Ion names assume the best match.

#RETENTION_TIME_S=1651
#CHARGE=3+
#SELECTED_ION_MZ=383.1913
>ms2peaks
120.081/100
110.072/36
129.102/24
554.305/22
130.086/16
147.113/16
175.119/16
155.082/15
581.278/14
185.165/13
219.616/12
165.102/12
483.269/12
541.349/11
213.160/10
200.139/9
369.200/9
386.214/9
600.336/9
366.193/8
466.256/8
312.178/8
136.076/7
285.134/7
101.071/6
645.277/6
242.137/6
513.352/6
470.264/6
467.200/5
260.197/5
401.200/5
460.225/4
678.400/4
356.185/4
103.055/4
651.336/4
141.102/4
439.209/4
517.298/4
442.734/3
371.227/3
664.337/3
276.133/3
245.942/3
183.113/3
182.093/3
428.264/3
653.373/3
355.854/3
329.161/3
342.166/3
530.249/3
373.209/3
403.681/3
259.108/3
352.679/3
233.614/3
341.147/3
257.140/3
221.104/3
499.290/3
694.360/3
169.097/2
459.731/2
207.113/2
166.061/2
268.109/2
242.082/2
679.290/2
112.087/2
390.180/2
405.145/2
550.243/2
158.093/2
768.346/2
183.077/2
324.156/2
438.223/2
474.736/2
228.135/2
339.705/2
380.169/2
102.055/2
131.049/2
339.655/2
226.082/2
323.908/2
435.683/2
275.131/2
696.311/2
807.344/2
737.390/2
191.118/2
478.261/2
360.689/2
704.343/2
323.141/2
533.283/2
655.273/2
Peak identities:
120.08 Imm-F
110.07 Imm-H
129.10 y(1)-18
130.09 y(1)-17
147.11 y(1)
369.20 y(6)-64^2
600.34 y(5)-64
101.07 a(1)
467.20 b(4)-17
260.20 y(2)
401.20 y(6)^2
517.30 y(4)
442.73 y(7)-64^2
371.23 y(3)-17
664.34 y(5)
182.09 b(2)-18
329.16 b(3)-18
233.61 b(4)-18^2
499.29 y(4)-18
405.15 M(ox)EQ internal
183.08 b(2)-17
324.16 y(5)-17^2
474.74 y(7)^2
102.06 Imm-E
435.68 b(7)-18^2
696.31 b(6)-64
737.39 y(6)-64
Candidate peptides:
1. QAFHM(ox)EQLK [high]
PTMs: oxidation on M5 | Molecular formula: C50H78N14O15S | Backbone bonds with an ion: 6 of 8 | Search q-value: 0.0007 | Protein match: SWI/SNF complex subunit SMARCC2 (SMARCC2, Q8TAQ2) | Neutral mass: 1146.552 Da | Order not fixed by the main ion series: Q1-A2, E6-Q7
Further peaks fit a co-eluting peptide: IVAPPGGR/2 at m/z 383.73, with y(1) 175.12, b(2) 213.16, y(4) 386.21, y(5) 483.27, y(6) 554.31, y(7) 653.37

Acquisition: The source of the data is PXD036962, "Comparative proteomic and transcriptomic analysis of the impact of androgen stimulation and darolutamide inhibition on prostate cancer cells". The sample was taken from Homo sapiens. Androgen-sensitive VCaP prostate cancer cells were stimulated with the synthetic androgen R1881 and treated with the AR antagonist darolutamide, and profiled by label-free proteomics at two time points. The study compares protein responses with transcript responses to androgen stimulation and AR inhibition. Experimental condition: strain: VCaP; material: prostate cancer cell line. Digest: trypsin. MS/MS on Q Exactive Plus, fragmentation by HCD.